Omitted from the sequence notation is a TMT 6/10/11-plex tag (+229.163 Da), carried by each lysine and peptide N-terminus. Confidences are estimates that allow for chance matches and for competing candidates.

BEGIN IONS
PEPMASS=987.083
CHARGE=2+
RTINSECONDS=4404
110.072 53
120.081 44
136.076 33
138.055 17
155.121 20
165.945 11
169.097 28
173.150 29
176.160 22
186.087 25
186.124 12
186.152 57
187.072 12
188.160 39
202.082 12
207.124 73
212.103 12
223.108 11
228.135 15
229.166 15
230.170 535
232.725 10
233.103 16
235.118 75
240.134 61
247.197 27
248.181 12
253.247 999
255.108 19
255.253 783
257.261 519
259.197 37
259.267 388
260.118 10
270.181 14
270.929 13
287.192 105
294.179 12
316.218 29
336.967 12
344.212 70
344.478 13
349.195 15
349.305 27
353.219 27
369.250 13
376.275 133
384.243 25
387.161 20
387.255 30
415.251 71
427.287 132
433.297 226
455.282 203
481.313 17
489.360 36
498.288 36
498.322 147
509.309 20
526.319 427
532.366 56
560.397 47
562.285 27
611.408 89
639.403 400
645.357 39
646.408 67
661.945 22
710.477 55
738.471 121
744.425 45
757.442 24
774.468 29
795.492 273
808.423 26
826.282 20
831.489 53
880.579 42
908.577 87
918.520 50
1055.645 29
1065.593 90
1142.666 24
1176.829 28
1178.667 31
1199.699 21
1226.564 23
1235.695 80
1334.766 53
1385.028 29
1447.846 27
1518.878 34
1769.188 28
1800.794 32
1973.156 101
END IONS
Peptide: GPAALVGIFSGQNVGK - 0.65; alternatively GPAALVGLFSGQNVGK - 0.35
Leucine and isoleucine cannot be told apart here.
Precursor neutral mass: 1972.151 Da
Peak annotations under the best match:
immonium F: 120.081
whole tag: 230.170
internal PAA: 240.134
a1: 259.197
internal LVG: 270.181
b1: 287.192
internal PAAL: 353.219
y1: 376.275
b2: 384.243
internal SGQN: 387.161
a3: 427.287
y2: 433.297
b3: 455.282
a4: 498.322
internal PAALVG: 509.309
b4: 526.319
y3: 532.366
a5: 611.408
b5: 639.403
y4: 646.408
a6: 710.477
b6: 738.471
y5-NH3: 757.442
y5: 774.468
b7: 795.492
y6: 831.489
a8: 880.579
b8: 908.577
y7: 918.520
b9: 1055.645
y8: 1065.593
y9: 1178.667
b11: 1199.699
y10: 1235.695
y11: 1334.766
y12: 1447.846
y13: 1518.878
precursor: 1973.156

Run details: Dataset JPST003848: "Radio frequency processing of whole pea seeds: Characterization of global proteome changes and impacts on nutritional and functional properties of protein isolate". The sample was prepared from Lathyrus oleraceus subsp. oleraceus. Sample conditions: material: seed protein isolate. The proteins had been digested by trypsin. Instrument | Q Exactive.